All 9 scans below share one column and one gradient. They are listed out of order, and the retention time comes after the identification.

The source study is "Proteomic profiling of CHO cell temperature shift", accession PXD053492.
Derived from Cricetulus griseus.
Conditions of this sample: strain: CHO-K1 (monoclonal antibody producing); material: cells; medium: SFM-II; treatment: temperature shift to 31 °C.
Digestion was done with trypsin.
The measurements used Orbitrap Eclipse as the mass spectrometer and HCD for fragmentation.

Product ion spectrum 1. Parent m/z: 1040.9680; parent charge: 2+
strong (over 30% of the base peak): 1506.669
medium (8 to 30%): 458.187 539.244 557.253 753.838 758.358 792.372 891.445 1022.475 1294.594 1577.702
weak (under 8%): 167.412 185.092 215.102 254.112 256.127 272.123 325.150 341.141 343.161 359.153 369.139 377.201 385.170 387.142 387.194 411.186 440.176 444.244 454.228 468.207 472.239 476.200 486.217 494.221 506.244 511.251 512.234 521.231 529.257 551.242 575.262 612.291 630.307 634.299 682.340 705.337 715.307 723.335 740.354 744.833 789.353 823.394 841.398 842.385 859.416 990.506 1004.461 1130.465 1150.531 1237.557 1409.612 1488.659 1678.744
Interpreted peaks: 1506.67 y14, 753.84 y14++, 792.37 y7, 1577.70 y15, 1294.59 y12, 557.25 b6-H2O, 891.45 y8, 789.35 y15++, 705.34 y6, 634.30 y5, 486.22 b5-H2O, 1488.66 y14-H2O, 1150.53 y10, 1409.61 y13, 575.26 b6, 377.20 y3, 990.51 y9, 1678.74 y16, 215.10 b2, 506.24 y4, 359.15 internal-QET, 1237.56 y11, 341.14 internal-APDG, 385.17 b4-H2O, 744.83 y14-H2O++
Potential peptides:
  VDSTTAPDGSC[Carbamidomethyl]VVSAQETEK (confident, 99%)
Recorded at 52.4 min

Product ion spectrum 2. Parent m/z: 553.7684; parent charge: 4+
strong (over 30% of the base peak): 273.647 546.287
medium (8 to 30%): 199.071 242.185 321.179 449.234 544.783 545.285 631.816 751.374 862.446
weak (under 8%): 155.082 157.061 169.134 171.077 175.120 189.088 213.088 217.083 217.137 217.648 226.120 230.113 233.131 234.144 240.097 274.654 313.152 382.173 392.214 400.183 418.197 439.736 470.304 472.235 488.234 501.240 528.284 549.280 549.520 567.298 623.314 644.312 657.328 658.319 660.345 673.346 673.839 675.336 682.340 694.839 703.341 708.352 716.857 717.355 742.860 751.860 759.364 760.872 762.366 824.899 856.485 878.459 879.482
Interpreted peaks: 546.29 y6, 273.65 y6++, 449.23 y5, 631.82 b10++, 242.19 b2, 199.07 internal-SE-H2O, 321.18 y3, 682.34 b11++, 657.33 y7-H2O, 528.28 y6-H2O, 155.08 internal-PG, 762.37 y8, 217.08 internal-SE, 567.30 b9++, 717.36 b12-H2O++ 13C, 189.09 internal-TS, 675.34 y7, 313.15 internal-PGAS, 716.86 b12-H2O++, 392.21 y4, 234.14 y2, 824.90 b14-H2O++, 171.08 internal-TS-H2O, 470.30 b4, 549.52 parent-NH3++++, 226.12 internal-PGA, 400.18 internal-PGASS, 856.49 b7
Potential peptides:
  LKVEKEENYETSSEPGASSK (confident, 99%)
Recorded at 32.2 min

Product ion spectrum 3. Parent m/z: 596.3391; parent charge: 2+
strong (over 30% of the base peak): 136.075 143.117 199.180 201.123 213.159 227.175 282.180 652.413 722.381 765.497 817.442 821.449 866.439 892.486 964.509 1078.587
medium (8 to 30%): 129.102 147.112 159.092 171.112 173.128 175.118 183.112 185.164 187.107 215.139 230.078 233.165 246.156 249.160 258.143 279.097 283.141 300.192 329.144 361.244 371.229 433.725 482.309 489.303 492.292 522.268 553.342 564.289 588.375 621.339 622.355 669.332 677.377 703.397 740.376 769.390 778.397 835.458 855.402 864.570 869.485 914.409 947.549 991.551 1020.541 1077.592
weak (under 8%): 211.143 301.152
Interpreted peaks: 722.38 y6, 892.49 y8, 821.45 y7, 282.18 b3-H2O, 201.12 b2, 1078.59 y10, 175.12 y1, 991.55 y9, 621.34 y5, 173.13 a2, 492.29 y4, 371.23 b4, 258.14 internal-SVA, 300.19 b3, 183.11 b2-H2O
Potential peptides:
  LSVAVTEAFVR (confident, 99%)
Probable second peptide in the scan: GDGVVLVAPPLR/2 at m/z 596.85, with 230.08 b3, 329.14 b4, 482.31 y4, 553.34 y5, 652.41 y6, 765.50 y7, 864.57 y8
Recorded at 84.1 min

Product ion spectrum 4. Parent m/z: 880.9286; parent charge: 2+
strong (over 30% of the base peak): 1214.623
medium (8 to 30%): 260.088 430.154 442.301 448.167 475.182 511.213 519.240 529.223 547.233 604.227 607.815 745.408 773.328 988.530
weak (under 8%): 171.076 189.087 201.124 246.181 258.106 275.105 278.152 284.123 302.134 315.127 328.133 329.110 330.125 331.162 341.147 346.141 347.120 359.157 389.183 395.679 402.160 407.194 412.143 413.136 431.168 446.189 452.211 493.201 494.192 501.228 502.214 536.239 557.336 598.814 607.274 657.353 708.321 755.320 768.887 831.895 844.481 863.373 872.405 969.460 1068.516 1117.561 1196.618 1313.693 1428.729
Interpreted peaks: 1214.62 y12, 442.30 y4, 448.17 b5, 607.82 y12++, 773.33 b8, 547.23 b6, 529.22 b6-H2O, 430.15 b5-H2O, 260.09 internal-SGD, 519.24 a6, 745.41 y7, 988.53 y10, 347.12 internal-SSGD, 1117.56 y11, 1196.62 y12-H2O, 189.09 b2, 1313.69 y13, 359.16 internal-SGDV, 331.16 internal-GSVS, 844.48 y8, 657.35 y13++, 171.08 b2-H2O, 755.32 b8-H2O, 284.12 internal-PEG, 258.11 b3-H2O, 246.18 y2, 1428.73 y14, 315.13 b4-H2O, 598.81 y12-H2O++
Potential peptides:
  TSSGDVPEGSVSTDPVVK (confident, 99%)
Recorded at 56.5 min

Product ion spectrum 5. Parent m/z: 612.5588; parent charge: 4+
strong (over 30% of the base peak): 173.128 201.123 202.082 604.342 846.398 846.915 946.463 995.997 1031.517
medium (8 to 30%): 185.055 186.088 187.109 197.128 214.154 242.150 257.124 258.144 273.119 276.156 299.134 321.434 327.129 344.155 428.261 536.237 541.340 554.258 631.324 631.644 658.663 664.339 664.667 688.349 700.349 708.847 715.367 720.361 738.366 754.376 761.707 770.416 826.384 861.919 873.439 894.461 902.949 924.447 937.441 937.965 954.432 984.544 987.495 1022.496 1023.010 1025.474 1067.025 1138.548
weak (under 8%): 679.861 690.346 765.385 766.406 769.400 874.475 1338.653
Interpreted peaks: 946.46 y16++, 996.00 y17++, 173.13 a2, 846.40 y14++, 1031.52 y18++, 201.12 b2, 202.08 internal-SN, 186.09 internal-NA, 276.16 y2, 902.95 y15++, 273.12 internal-SNA, 826.38 y6, 738.37 y12++, 258.14 y2-H2O, 344.16 internal-SNAA, 1138.55 y9, 664.67 y17+++ 13C, 1067.03 y19++, 1025.47 y8, 937.44 y16-H2O++, 937.97 y16-NH3++, 954.43 y7, 257.12 internal-NAA, 242.15 internal-AAV, 987.50 y17-NH3++, 1023.01 y18-NH3++, 631.32 y16+++, 664.34 y17+++, 1022.50 y18-H2O++, 187.11 internal-VS, 1338.65 y11
Potential peptides:
  ISNAAVSITDHTVLAQFC[Carbamidomethyl]KDEK (confident, 99%)
Recorded at 80.1 min

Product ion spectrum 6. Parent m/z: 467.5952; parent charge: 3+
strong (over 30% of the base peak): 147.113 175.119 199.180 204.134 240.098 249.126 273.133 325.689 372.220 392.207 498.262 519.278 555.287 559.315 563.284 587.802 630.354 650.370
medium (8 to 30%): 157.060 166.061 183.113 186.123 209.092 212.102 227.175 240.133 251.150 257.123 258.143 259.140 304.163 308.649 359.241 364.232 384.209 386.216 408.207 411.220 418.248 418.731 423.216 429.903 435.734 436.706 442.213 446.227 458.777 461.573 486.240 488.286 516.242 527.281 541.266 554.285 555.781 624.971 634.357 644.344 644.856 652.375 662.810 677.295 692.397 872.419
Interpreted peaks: 587.80 y12++, 392.21 y12+++, 559.32 y6, 519.28 y11++, 147.11 y1, 199.18 a2, 204.13 y2, 630.35 y7, 644.34 y13++, 386.22 b7++, 488.29 y5, 364.23 b3, 186.12 y2-H2O, 634.36 b6, 384.21 y8++, 257.12 internal-AGQ, 227.18 b2, 429.90 y13+++
Potential peptides:
  LIHGVNHAAGQVGK (confident, 99%)
Recorded at 23.0 min

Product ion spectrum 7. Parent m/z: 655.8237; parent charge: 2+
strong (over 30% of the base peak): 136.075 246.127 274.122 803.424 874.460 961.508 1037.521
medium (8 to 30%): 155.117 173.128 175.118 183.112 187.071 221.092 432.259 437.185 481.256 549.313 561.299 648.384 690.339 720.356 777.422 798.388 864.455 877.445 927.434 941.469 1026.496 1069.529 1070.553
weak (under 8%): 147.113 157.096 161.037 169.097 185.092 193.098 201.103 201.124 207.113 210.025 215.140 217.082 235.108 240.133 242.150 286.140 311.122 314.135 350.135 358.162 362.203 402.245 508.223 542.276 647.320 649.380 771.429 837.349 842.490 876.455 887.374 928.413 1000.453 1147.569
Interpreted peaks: 246.13 a2, 1037.52 y9, 136.08 immonium Y, 874.46 y8, 274.12 b2, 803.42 y7, 690.34 y6, 437.19 b3, 175.12 y1, 561.30 y5, 173.13 internal-TV-CO, 187.07 internal-EG, 432.26 y4, 183.11 internal-TV-H2O, 508.22 b4, 201.12 internal-TV, 235.11 internal-YA, 207.11 internal-YA-CO
Potential peptides:
  C[Carbamidomethyl]LYALEEGTVR (confident, 99%)
Probable second peptide in the scan: YGEPSEVFINR/2 at m/z 655.82, with 221.09 b2, 350.14 b3, 402.25 y3, 549.31 y4, 648.38 y5, 777.42 y6, 864.46 y7, 961.51 y8, 1147.57 y10
Recorded at 68.9 min

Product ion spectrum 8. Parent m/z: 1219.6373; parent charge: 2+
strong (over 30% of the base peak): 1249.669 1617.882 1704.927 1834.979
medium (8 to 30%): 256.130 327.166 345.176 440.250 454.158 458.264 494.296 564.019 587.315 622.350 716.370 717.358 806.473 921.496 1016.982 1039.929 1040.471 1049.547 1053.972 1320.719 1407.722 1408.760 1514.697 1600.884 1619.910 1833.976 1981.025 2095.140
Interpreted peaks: 1617.88 y15, 1704.93 y16, 1834.98 y17 13C, 1249.67 y11, 1981.03 y18, 1833.98 y17, 327.17 b4-H2O, 458.26 b5, 440.25 b5-H2O, 1049.55 y9, 345.18 b4, 256.13 b3-H2O, 1320.72 y12, 806.47 y7, 921.50 y8, 1407.72 y13, 494.30 y4, 587.32 b6-H2O, 1600.88 y15-NH3, 622.35 y5, 716.37 b7-H2O
Potential peptides:
  TATALFESPLSATVQDALQSFLK (confident, 99%)
Recorded at 141.5 min

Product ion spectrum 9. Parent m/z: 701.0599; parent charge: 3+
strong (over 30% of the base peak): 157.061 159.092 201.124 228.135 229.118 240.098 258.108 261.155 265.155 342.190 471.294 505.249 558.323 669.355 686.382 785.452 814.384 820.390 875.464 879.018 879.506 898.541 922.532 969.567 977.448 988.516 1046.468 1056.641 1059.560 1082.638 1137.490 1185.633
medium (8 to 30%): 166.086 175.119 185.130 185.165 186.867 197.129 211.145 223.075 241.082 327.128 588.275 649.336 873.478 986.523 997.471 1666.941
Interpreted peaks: 240.10 b2-H2O, 785.45 y7, 686.38 y6, 879.02 y16++, 201.12 internal-LD-CO, 558.32 y5, 229.12 internal-LD, 969.57 y9, 258.11 b2, 471.29 y4, 1185.63 b11-H2O, 669.36 y6-NH3, 922.53 y17++, 898.54 y8, 261.16 y2, 228.14 internal-VQ, 211.15 internal-PL, 185.13 internal-LA, 327.13 b3-H2O, 241.08 b2-NH3, 197.13 internal-PV
Potential peptides:
  EQSPVLDHLLAIVQSPLNK (confident, 99%)
Recorded at 122.5 min